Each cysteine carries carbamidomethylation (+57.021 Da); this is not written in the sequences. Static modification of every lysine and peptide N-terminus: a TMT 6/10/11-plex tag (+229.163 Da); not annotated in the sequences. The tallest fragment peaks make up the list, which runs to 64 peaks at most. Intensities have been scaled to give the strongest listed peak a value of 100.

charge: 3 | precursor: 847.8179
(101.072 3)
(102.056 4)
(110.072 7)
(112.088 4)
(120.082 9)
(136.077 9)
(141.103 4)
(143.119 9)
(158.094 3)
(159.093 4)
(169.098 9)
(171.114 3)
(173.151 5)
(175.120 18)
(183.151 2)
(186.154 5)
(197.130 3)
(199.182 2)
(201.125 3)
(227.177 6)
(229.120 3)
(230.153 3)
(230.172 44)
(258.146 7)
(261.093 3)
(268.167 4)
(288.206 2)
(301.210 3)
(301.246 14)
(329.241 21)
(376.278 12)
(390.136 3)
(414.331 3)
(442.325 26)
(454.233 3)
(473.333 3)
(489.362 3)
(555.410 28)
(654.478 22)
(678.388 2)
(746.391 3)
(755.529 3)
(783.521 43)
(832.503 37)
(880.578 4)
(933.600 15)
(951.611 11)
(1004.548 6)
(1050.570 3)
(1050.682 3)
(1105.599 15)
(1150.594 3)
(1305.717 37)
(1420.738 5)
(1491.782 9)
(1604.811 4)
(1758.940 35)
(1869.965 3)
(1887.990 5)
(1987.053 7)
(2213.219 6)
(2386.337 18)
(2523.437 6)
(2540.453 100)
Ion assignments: y1+ +R = 175.120, y4+ +KWN = 832.503, y6+ +GD = 1004.548, y7+ +T = 1105.599, y9+ +SI = 1305.717, y10+ +D = 1420.738, y11+ +A = 1491.782, y11++ = 746.391, y14+ +PAV = 1758.940, y15+ +E = 1887.990, y16+ +V = 1987.053, y17++ +L = 1050.570, y18+ +L = 2213.219, b1+ +V = 329.241, b2+ +L = 442.325, b3+ +L = 555.410, b4+ +V = 654.478, b5+ +E = 783.521, b6+ +P = 880.578, b7+ +A = 951.611, b8+ +V = 1050.682, y1-NH3+ = 158.094, y15-H2O+ = 1869.965, b7-H2O+ = 933.600, a1+ = 301.246, a2+ = 414.331, a5+ = 755.529, int. PA-CO = 141.103, int. AV-CO = 143.119, int. PA = 169.098, int. AV = 171.114, int. LL-CO = 199.182, int. SI = 201.125, int. LL = 227.177, int. VE = 229.120, int. PAV = 268.167, int. PAVAD = 454.233, Imm-E = 102.056, Imm-R-NH3 = 112.088, Imm-W = 159.093, cleaved tag = 230.172
Interpretation: VLLVEPAVADSITGDKWNR, 99%
PTMs: only the fixed ones
Mass error: -1.9 ppm
Share of listed intensity explained: 69%
Species: Cupriavidus necator
Observed mass: 2540.432 Da
Order not shown by the fragments: S11-I12, G14-D15, K16-N18

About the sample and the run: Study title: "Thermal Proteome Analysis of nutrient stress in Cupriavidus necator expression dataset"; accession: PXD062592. Origin (species): Cupriavidus necator H16. Sample conditions: strain: H16; material: cells. Proteolysis: trypsin. MS used: Q Exactive. The software merged each recognised isotope cluster into one peak at charge 1.